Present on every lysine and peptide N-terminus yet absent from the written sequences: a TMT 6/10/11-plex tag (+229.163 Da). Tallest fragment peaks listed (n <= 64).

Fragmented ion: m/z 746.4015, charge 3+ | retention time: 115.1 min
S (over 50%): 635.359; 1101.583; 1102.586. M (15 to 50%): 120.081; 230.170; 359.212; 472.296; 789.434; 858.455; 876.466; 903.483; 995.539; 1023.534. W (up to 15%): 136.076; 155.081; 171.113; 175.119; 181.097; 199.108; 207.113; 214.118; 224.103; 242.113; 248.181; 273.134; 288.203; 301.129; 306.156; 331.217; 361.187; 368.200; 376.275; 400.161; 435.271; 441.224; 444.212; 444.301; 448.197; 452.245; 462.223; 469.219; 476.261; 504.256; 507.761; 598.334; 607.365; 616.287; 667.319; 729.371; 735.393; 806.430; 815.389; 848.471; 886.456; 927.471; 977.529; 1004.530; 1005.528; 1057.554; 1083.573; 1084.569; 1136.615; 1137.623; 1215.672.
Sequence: ELYPGSFIPTPAHYFIR
Match probability: 99%
Modifications: only the fixed ones; Theoretical neutral mass: 2236.1884 Da; Mass error: -2.5 ppm; Matched intensity: 94%; Organism: Drosophila melanogaster
Identified fragments:
- imm(F), 120.081
- imm(Y), 136.076
- PG internal, 155.081
- PT-CO internal, 171.113
- y1, 175.119
- PT-H2O internal, 181.097
- PT internal, 199.108
- PGS-H2O internal, 224.103
- intact tag, 230.170
- PGS internal, 242.113
- HY-CO internal, 273.134
- y2, 288.203
- HY internal, 301.129
- PAH internal, 306.156
- a1, 331.217
- b1, 359.212
- y5^2, 368.200
- y3, 435.271
- a2, 444.301
- HYF internal, 448.197
- y7^2, 452.245
- PAHY internal, 469.219
- b2, 472.296
- PTPAH internal, 504.256
- y4, 598.334
- a3, 607.365
- PAHYF internal, 616.287
- b3, 635.359
- PTPAHY internal, 667.319
- PAHYFI internal, 729.371
- y5, 735.393
- b5, 789.434
- y6, 806.430
- a6, 848.471
- b6-H2O, 858.455
- b6, 876.466
- y7-NH3, 886.456
- y7, 903.483
- a7, 995.539
- y8, 1004.530
- b7-H2O, 1005.528
- b7, 1023.534
- y9-H2O, 1083.573
- y9-H2O 13C, 1084.569
- y9, 1101.583
- y9 13C, 1102.586
- b8, 1136.615
- b8 13C, 1137.623

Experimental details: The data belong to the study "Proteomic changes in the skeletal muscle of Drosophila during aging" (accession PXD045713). The sample material stems from Drosophila melanogaster. Sample conditions: run type: fraction series; strain: w1118; material: thorax (skeletal muscle), male; mixed conditions: age 1 week and 8 weeks; fraction: 8. Peptides were produced with trypsin as the protease. Precursors were fragmented using HCD; instrument: Orbitrap Fusion.